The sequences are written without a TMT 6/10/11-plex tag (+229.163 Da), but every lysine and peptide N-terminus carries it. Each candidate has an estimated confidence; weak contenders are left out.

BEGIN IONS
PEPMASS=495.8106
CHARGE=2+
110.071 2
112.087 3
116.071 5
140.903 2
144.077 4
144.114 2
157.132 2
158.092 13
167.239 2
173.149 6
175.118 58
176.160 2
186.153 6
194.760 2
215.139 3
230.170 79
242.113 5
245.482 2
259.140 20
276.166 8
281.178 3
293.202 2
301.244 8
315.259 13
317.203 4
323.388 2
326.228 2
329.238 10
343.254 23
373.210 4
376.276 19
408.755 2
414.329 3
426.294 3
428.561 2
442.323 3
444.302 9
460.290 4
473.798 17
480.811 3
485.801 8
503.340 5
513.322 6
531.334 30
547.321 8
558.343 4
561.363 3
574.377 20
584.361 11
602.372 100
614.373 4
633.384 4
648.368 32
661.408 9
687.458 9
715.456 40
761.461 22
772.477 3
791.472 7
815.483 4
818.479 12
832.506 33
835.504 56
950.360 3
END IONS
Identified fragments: {"112.09": "immonium R-NH3", "158.09": "y1-NH3", "175.12": "y1", "215.14": "IT internal", "230.17": "whole tag", "259.14": "y2-NH3", "276.17": "y2", "315.26": "a1", "343.25": "b1", "373.21": "TSAI internal", "426.29": "b2-H2O", "444.30": "b2", "460.29": "y4", "503.34": "a3", "513.32": "b3-H2O", "531.33": "b3", "547.32": "y5", "574.38": "a4", "584.36": "b4-H2O", "602.37": "b4", "648.37": "y6", "687.46": "a5", "715.46": "b5"}
Putative peptide: LTSAITR
Conf.: 0.50
Competing matches: LTSALTR - 0.50
Mass alone cannot separate the I and L versions.

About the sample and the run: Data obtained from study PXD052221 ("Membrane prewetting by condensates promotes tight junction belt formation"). Species of origin: Canis lupus familiaris. Time-resolved APEX2 proximity proteomics of ZO-1 in MDCK-II cells after a calcium switch, to follow how tight junction composition changes during belt assembly. Samples are compared with the calcium-depleted state (time zero) using TMT10plex labelling. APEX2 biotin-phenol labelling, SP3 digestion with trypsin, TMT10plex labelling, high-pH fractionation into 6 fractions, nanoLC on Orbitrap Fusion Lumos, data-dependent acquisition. Experimental condition: strain: MDCK-II. Enzyme used for proteolysis: trypsin. These spectra were measured on Orbitrap Fusion Lumos.